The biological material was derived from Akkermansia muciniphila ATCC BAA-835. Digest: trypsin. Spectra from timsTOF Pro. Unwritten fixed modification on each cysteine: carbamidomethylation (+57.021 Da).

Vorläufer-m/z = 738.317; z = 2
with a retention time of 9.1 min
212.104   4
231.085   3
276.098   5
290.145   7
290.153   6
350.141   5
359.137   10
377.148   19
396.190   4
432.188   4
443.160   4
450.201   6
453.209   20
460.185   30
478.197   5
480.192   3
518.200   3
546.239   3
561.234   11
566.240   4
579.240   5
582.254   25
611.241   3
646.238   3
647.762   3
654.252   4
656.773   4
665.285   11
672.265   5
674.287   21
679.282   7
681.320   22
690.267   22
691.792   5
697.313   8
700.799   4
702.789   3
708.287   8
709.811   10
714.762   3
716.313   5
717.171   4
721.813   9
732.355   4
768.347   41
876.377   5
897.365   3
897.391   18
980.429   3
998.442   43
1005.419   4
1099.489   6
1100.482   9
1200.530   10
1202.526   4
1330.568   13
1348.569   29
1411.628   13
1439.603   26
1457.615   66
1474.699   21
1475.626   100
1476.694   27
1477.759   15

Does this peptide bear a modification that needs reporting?
Yes, the peptide carries oxidation on M3.

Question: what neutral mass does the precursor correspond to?
With 1.00728 as the proton mass, (m/z − 1.00728) × 2 = 1474.619 Da.

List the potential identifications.
GAM[+15.9949]TTTESVEYDR, probability 0.99

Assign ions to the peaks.
212.104 [b(3)-CH4SO]; 276.098 [b(3)]; 290.145 [y(2)]; 359.137 [b(4)-H2O]; 377.148 [b(4)]; 450.201 [a(5)]; 453.209 [y(3)]; 460.185 [b(5)-H2O]; 478.197 [b(5)]; 561.234 [b(6)-H2O]; 579.240 [b(6)]; 582.254 [y(4)]; 665.285 [y(11)-H2O(2+)]; 674.287 [y(11)(2+)]; 681.320 [y(5)]; 690.267 [b(7)-H2O]; 700.799 [y(12)-H2O(2+)]; 708.287 [b(7)]; 709.811 [y(12)(2+)]; 768.347 [y(6)]; 876.377 [b(9)-H2O]; 897.391 [y(7)]; 980.429 [y(8)-H2O]; 998.442 [y(8)]; 1005.419 [b(10)-H2O]; 1099.489 [y(9)]; 1200.530 [y(10)]; 1330.568 [y(11)-NH3]; 1475.626 [precursor]

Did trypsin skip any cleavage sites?
The peptide contains none.

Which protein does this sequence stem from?
YD repeat protein (Amuc_1143, B2UR84), residues 846 to 858.